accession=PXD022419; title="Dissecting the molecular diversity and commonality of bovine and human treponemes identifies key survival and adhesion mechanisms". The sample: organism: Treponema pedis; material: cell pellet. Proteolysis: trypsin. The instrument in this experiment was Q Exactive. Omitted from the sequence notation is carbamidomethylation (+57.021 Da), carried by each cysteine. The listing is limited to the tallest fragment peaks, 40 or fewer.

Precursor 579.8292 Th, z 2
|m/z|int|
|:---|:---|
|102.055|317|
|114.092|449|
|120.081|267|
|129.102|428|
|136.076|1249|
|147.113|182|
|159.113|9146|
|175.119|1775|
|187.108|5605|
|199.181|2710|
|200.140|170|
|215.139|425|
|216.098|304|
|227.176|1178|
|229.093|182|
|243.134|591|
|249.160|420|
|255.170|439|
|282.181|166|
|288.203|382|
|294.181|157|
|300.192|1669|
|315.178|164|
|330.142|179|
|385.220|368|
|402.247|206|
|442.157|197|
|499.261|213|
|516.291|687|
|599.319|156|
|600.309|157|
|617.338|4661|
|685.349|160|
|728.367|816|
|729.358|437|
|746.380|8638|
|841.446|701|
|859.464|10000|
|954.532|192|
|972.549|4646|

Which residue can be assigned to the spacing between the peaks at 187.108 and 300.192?
Taking the difference yields 113.084, in agreement with leucine or isoleucine (L/I), residue mass 113.084.

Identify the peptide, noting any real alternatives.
{"SVILETNNLR": "99%"}

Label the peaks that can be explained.
859.464,y7+
159.113,a2+
746.380,y6+
187.108,b2+
617.338,y5+
972.549,y8+
199.181,internal-IL-CO
175.119,y1+
300.192,b3+
227.176,internal-IL
728.367,y6-H2O+
516.291,y4+
243.134,internal-LE
729.358,y6-NH3+
215.139,internal-LE-CO
288.203,y2+
385.220,y3-NH3+
102.055,immonium E
216.098,internal-TN
499.261,y4-NH3+
402.247,y3+
954.532,y8-H2O+
229.093,internal-NN
330.142,internal-TNN
282.181,b3-H2O+
600.309,y5-NH3+

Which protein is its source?
ABC transporter ATP-binding protein (TPE_0536, S5ZKD2, Treponema pedis), residues 2 to 11.